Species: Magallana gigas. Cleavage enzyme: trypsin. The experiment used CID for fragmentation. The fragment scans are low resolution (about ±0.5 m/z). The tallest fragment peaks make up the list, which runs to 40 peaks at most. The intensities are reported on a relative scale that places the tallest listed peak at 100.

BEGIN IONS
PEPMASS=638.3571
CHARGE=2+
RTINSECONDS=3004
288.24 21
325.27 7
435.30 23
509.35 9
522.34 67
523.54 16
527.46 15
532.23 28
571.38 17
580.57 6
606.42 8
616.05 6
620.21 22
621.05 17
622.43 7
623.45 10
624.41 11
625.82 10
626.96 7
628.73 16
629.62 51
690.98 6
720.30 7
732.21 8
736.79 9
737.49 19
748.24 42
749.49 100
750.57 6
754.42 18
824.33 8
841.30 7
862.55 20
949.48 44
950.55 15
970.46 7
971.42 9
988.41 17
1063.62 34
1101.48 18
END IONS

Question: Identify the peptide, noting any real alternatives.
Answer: VLNSLNLSM[+15.9949]IR
Confidence: firm, 99%
Other candidates: none found

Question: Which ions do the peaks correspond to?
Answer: 288.24 y_2; 435.30 y_3; 509.35 b_5-H2O; 522.34 y_4; 523.54 y_4 isotope; 527.46 b_5; 623.45 b_6-H2O; 624.41 b_6-NH3; 629.62 p-H2O^2; 737.49 b_7-NH3; 749.49 y_6; 750.57 y_6 isotope; 754.42 b_7; 862.55 y_7; 949.48 y_8; 950.55 y_8 isotope; 970.46 b_9-H2O; 1063.62 y_9

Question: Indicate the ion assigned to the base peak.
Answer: The peak at m/z 749.49 belongs to y_6, i.e. the last 6 residues (NLSMIR), charge 1+.